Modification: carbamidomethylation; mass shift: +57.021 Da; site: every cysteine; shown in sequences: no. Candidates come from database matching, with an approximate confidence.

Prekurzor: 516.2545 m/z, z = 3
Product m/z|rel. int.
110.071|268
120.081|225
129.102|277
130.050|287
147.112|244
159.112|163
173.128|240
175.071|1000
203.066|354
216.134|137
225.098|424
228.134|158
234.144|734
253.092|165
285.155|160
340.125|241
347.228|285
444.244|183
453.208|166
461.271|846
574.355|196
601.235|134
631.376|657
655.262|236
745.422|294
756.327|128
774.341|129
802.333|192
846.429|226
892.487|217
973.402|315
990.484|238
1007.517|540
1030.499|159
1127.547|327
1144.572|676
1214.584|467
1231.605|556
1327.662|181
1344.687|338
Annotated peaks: 147.112 y_1 +K, 234.144 y_2 +S, 347.228 y_3 +L, 461.271 y_4 +N, 574.355 y_5 +L, 631.376 y_6 +G, 745.422 y_7 +N, 892.487 y_8 +F, 1007.517 y_9 +D, 1144.572 y_10 +H, 1231.605 y_11 +S, 1344.687 y_12 +L, 203.066 b_2 +DS, 655.262 b_6, 802.333 b_7 +F, 973.402 b_9 +NG, 129.102 y_1-H2O, 216.134 y_2-H2O, 444.244 y_4-NH3, 990.484 y_9-NH3, 1127.547 y_10-NH3, 1214.584 y_11-NH3, 1327.662 y_12-NH3, 175.071 a_2, 774.341 a_7, 225.098 SH internal, 228.134 LN internal, 253.092 HD internal, 285.155 NGL internal, 340.125 SHD internal, 453.208 LSHD internal, 110.071 imm H, 120.081 imm F
Possible sequences:
1. DSLSHDFNGLNLSK (99%)
Mass error: -0.4 ppm; Share of listed intensity explained: 90%; Bonds covered: 12 of 13; Measured neutral mass: 1545.742 Da; Order taken from the database: D1-S2

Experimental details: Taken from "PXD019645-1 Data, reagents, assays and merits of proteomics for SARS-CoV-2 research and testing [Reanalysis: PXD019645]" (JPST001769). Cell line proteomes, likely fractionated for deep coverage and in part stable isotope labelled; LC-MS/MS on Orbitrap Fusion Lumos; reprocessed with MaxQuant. The proteins were cleaved with trypsin. The spectra were recorded on Orbitrap Fusion Lumos.